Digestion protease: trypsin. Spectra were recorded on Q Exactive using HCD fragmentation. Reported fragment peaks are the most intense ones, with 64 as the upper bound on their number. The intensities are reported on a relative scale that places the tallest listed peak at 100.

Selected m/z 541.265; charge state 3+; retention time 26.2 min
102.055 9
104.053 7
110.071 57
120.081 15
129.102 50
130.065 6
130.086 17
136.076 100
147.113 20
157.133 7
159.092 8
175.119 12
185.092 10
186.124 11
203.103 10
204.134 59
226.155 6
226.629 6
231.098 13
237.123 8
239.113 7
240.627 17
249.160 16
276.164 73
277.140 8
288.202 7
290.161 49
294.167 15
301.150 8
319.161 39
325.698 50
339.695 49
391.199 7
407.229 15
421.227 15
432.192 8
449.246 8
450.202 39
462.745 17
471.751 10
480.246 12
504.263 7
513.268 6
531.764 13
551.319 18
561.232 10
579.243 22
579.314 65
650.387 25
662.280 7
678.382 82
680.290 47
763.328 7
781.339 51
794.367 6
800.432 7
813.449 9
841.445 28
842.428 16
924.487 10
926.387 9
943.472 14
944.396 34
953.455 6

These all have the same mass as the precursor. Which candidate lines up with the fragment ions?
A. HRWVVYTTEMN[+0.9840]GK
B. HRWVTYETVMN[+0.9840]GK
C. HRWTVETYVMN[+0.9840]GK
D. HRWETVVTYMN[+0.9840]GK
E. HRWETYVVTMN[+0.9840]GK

Option: A; peptide: HRWVVYTTEMN[+0.9840]GK. Matched b and y ions stand at 18 for A, 9 for B, 7 for C, 7 for D and 7 for E.

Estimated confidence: near certain
Peak identities: 147.113 y1; 204.134 y2; 319.161 y3; 450.202 y4; 579.243 y5; 680.290 y6; 781.339 y7; 944.396 y8; 294.167 b2; 480.246 b3; 240.627 b3++; 579.314 b4; 290.161 b4++; 678.382 b5; 339.695 b5++; 841.445 b6; 421.227 b6++; 471.751 b7++; 129.102 y1-H2O; 130.086 y1-NH3; 186.124 y2-H2O; 301.150 y3-H2O; 432.192 y4-H2O; 561.232 y5-H2O; 662.280 y6-H2O; 763.328 y7-H2O; 926.387 y8-H2O; 277.140 b2-NH3; 924.487 b7-H2O; 462.745 b7-H2O++; 513.268 b8-H2O++; 551.319 a4; 650.387 a5; 813.449 a6; 185.092 int(TT-H2O); 203.103 int(TT); 231.098 int(TE); 102.055 immonium E; 104.053 immonium M; 110.071 immonium H; 136.076 immonium Y; 159.092 immonium W